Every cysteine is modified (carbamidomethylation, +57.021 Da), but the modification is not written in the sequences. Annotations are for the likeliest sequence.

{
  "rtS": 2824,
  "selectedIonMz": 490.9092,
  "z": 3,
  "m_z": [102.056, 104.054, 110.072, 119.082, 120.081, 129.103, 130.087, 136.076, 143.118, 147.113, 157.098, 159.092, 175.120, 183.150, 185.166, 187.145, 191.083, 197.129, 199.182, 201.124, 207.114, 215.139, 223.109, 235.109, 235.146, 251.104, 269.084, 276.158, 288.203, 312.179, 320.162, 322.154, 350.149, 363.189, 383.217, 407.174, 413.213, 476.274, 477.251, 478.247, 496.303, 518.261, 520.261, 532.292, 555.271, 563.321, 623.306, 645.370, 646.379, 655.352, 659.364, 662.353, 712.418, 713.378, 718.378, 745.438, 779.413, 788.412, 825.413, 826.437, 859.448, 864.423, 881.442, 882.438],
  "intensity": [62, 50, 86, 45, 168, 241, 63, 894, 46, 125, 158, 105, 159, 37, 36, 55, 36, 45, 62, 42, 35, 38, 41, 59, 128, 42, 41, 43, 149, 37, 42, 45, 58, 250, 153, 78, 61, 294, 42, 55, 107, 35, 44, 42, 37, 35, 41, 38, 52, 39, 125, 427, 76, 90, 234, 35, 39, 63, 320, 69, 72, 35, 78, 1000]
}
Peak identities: 175.120 [y(1)], 312.179 [y(2)], 383.217 [y(3)], 496.303 [y(4)], 659.364 [y(5)], 788.412 [y(6)], 859.448 [y(7)], 555.271 [y(9)^2], 102.056 [immonium E], 104.054 [immonium M], 110.072 [immonium H], 136.076 [immonium Y]
Proposed peptide: M[+15.9949]TLSYAEYLAHR 99%
Mods: oxidation on M1 | Molecular formula: C65H99N17O20S | Share of listed intensity explained: 25% | Taxon: Homo sapiens | Order not shown by the fragments: M1-L3, S4-Y5

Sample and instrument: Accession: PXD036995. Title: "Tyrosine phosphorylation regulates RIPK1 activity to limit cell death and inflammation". Sample origin: Homo sapiens. The study asks how tyrosine phosphorylation of RIPK1 regulates TNF-induced cell death and inflammation. For the proteomics part, Flag-tagged human RIPK1 was overexpressed in HEK293T cells and immunoprecipitated to identify associated proteins, including candidate kinases, by LC-MS/MS of excised gel bands. Sample conditions: strain: HEK293T; material: cells; genotype: overexpression of Flag-tagged human RIPK1; treatment: anti-Flag pull-down of Flag-RIPK1; extract: anti-Flag immunoprecipitate, in-gel tryptic digest. Proteolysis was carried out with trypsin. Which instrument and fragmentation? Orbitrap Fusion and HCD.